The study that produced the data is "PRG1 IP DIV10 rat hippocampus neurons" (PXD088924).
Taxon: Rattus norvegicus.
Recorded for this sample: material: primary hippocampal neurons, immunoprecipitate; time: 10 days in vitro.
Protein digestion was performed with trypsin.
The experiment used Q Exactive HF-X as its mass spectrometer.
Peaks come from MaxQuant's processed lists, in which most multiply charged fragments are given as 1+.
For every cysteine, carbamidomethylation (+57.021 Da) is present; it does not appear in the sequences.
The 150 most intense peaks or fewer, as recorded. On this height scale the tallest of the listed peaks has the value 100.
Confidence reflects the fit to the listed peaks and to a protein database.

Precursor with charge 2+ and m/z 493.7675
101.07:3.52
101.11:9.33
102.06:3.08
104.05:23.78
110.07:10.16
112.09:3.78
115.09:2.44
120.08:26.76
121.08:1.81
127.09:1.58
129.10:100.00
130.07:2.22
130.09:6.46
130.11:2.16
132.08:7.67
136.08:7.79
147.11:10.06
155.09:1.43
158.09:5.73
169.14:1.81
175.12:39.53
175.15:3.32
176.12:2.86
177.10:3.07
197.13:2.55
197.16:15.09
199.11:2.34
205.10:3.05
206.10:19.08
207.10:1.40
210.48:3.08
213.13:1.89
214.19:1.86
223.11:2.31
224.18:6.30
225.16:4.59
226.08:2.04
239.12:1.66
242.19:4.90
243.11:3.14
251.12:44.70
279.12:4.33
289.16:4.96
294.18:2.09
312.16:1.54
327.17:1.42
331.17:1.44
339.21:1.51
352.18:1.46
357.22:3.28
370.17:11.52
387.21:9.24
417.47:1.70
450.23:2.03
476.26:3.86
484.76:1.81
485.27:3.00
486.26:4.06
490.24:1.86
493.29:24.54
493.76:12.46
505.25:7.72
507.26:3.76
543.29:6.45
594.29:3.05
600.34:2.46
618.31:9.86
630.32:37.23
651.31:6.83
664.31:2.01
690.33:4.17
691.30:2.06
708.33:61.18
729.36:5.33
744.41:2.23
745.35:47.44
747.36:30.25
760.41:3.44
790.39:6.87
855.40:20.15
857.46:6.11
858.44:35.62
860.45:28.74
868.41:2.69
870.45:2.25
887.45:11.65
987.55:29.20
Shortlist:
1) KLDSGVPDR, probability 99%
Modified residues: none
Monoisotopic mass: 985.5193 Da
Error: +1.2 ppm
Cleavages seen: 7 of 8
Precursor neutral mass: 985.520 Da
Interpreted peaks:
| m/z | ion |
|---|---|
| 745.35 | y7 |
| 175.12 | y1 |
| 630.32 | y6 |
| 858.44 | y8 |
| 370.17 | y3-17 |
| 101.11 | a1 |
| 387.21 | y3 |
| 543.29 | y5 |
| 224.18 | b2-18 |
| 158.09 | y1-17 |
| 242.19 | b2 |
| 225.16 | b2-17 |
| 486.26 | y4 |
| 112.09 | immonium R-17 |
| 357.22 | b3 |
| 176.12 | y1 isotope |
| 600.34 | b6 |
| 214.19 | a2 |
| 484.76 | precursor-18^2 |
| 339.21 | b3-18 |